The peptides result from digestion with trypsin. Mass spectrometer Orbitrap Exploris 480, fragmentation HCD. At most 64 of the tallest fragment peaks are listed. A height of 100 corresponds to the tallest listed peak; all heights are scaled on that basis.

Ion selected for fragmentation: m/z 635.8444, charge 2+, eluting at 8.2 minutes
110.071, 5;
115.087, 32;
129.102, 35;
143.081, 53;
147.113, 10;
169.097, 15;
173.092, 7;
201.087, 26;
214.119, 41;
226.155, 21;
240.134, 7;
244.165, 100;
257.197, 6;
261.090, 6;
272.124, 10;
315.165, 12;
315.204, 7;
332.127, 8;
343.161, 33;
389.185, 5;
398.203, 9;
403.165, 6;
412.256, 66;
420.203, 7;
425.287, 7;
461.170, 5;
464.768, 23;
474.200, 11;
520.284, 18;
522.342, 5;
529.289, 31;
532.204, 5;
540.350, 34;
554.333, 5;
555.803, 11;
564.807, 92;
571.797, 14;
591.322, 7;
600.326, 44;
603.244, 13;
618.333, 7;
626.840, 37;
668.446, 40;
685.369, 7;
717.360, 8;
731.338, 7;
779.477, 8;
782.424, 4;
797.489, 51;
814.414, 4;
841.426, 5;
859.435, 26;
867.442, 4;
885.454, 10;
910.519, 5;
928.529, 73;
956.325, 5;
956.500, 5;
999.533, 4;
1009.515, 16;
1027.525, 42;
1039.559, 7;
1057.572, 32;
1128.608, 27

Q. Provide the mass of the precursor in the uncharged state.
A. Take the m/z, subtract 1.00728, multiply what remains by 2, and you get 1269.674 Da.

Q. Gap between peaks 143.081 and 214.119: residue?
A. Gap: 71.038 | Match: alanine (A) | Residue mass: 71.037

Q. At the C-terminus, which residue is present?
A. Lysine (K)

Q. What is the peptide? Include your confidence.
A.
1. AAAEMEKKPAPK, 0.99

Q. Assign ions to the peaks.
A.
m/z 115.087: a2
m/z 129.102: y1-H2O
m/z 143.081: b2
m/z 147.113: y1
m/z 169.097: int(PA)
m/z 173.092: int(AE-CO)
m/z 201.087: int(AE)
m/z 214.119: b3
m/z 226.155: y2-H2O
m/z 244.165: y2
m/z 257.197: int(KK)
m/z 261.090: int(EM)
m/z 272.124: int(AAE)
m/z 315.165: a4
m/z 315.204: y3
m/z 332.127: int(AEM)
m/z 343.161: b4
m/z 389.185: int(MEK)
m/z 403.165: int(AAEM)
m/z 412.256: y4
m/z 425.287: int(KKPA)
m/z 461.170: int(AEME)
m/z 464.768: y8++
m/z 474.200: b5
m/z 520.284: y9-H2O++
m/z 529.289: y9++
m/z 540.350: y5
m/z 555.803: y10-H2O++
m/z 564.807: y10++
m/z 591.322: y11-H2O++
m/z 600.326: y11++
m/z 603.244: b6
m/z 626.840: precursor-H2O++
m/z 668.446: y6
m/z 731.338: b7
m/z 779.477: y7-H2O
m/z 797.489: y7
m/z 841.426: b8-H2O
m/z 859.435: b8
m/z 910.519: y8-H2O
m/z 928.529: y8
m/z 999.533: a10
m/z 1009.515: b10-H2O
m/z 1027.525: b10
m/z 1039.559: y9-H2O
m/z 1057.572: y9
m/z 1128.608: y10